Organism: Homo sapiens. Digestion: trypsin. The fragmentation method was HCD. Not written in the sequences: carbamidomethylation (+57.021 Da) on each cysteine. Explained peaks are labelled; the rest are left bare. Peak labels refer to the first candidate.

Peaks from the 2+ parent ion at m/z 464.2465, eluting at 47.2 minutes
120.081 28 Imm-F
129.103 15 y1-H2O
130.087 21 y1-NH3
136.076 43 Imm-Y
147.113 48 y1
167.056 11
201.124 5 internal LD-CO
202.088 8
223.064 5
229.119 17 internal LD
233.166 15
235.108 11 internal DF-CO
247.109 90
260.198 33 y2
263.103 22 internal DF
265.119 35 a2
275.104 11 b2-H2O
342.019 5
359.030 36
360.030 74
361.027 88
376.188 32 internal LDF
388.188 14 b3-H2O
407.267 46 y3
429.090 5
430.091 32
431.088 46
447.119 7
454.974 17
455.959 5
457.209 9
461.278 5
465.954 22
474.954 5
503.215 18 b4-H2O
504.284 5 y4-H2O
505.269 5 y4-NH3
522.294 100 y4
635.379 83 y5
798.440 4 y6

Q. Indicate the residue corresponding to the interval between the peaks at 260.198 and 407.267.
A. Delta = 147.069; match: phenylalanine (F) (residue mass 147.068).

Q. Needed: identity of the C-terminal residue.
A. K, lysine.

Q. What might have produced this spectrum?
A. EYLDFIK
Reliability: high
Other possibilities: none